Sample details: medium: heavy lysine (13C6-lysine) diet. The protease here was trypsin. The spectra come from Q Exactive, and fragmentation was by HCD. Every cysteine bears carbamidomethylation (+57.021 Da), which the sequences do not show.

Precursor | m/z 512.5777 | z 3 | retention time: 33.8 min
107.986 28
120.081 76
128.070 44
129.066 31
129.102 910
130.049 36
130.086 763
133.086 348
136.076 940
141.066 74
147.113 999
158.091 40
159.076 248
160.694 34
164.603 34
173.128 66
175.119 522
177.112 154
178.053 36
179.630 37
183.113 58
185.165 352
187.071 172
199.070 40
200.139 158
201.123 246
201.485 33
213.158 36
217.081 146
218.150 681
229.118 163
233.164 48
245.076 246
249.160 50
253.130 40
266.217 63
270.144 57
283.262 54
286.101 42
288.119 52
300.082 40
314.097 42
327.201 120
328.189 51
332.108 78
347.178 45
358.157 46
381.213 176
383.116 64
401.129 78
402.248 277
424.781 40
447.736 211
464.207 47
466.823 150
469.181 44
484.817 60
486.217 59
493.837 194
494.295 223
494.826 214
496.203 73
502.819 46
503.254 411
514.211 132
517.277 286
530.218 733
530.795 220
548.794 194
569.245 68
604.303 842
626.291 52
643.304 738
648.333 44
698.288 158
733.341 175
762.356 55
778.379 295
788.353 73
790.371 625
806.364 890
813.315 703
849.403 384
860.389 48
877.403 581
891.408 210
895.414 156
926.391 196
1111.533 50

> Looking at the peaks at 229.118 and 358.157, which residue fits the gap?
For a gap of 129.039, the match is glutamate (E), with residue mass 129.043.

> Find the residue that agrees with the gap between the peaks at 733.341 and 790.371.
A difference of 57.030 is observed; it matches glycine (G), residue mass 57.021.

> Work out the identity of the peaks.
175.119: y1, 402.248: y3, 517.277: y4, 604.303: y5, 733.341: y6, 790.371: y7, 891.408: y8, 229.118: b2, 358.157: b3, 158.091: y1-NH3, 514.211: b5-H2O, 201.123: a2

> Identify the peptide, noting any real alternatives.
IDESSLTGESDQVR
Estimated probability: 0.99

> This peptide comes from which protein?
Plasma membrane calcium-transporting ATPase 2 (Atp2b2, Q9R0K7), residues 236 to 249.

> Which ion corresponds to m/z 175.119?
m/z 175.119, ion y1, the last residue (R), charge 1+.

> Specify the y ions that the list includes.
y1, y3, y4, y5, y6, y7 and y8.

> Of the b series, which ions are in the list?
b2 and b3.